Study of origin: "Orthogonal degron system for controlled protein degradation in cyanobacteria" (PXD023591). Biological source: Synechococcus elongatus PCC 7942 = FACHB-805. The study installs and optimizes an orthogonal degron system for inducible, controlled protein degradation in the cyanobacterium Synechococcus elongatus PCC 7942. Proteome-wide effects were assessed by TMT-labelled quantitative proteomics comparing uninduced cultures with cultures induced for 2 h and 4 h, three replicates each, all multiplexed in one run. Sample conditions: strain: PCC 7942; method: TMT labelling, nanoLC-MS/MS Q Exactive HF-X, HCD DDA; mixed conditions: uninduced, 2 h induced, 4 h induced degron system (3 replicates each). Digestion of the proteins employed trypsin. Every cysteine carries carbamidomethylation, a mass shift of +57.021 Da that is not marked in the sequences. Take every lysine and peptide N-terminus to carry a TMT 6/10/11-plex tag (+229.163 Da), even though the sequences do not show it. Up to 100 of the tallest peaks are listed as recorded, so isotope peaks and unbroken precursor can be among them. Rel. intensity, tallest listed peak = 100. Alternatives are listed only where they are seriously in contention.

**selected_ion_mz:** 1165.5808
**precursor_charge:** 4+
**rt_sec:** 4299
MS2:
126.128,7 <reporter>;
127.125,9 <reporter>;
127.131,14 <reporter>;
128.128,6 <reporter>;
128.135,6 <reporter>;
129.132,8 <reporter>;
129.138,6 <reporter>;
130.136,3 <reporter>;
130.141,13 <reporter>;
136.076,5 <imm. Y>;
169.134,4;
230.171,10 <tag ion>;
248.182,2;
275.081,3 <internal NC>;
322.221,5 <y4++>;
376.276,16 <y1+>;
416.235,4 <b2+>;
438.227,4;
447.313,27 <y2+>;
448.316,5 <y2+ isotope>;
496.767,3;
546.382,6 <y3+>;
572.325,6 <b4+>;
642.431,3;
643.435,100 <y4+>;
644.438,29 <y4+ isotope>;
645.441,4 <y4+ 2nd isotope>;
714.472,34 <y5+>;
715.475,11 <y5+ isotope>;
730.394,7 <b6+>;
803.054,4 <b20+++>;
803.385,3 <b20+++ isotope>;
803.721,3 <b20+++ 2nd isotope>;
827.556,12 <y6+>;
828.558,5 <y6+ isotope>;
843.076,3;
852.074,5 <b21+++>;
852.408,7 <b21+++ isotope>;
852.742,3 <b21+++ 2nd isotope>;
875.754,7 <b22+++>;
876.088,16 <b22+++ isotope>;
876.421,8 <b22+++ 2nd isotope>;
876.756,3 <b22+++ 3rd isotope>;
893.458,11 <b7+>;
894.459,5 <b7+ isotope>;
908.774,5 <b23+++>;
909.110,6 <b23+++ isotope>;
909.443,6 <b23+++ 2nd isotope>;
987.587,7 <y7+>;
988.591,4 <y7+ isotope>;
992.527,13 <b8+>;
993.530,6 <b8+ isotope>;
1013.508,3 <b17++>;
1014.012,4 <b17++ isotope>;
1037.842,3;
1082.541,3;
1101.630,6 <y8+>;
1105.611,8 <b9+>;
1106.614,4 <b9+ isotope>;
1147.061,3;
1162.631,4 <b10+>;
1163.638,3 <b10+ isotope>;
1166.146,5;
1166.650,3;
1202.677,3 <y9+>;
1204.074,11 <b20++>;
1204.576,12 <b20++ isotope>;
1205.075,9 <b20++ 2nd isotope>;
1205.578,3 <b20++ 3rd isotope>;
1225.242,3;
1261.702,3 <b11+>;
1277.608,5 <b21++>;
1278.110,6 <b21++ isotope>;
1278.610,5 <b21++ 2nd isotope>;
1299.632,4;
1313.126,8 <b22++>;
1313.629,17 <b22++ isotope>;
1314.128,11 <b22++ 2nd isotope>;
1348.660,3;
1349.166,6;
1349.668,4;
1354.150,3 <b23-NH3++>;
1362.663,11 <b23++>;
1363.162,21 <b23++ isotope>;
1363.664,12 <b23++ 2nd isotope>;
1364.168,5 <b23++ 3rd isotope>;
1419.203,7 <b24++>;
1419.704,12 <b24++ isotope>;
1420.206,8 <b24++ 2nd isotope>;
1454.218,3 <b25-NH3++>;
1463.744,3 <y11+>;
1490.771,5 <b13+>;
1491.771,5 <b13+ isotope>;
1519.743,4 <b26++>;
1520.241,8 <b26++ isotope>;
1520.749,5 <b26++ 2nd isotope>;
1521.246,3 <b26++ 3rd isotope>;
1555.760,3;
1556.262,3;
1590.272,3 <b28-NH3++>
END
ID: GEGVGTYVIGVNDSEYRHEDFAVISNASCTTNCLAPVAK, 0.99
Chemical formula: C195[13C]8H318N52[15N]2O67S2 | Theoretical neutral mass: 4658.2787 Da | Error: +3.3 ppm | Backbone bonds with an ion: 26 of 38 | Neutral mass: 4658.294 Da | Stretches of unproven order: G1-E2, G3-V4, G5-T6, N12-D13, S14-R17, H18-D20, S25-N26, A27-S28, C29-T30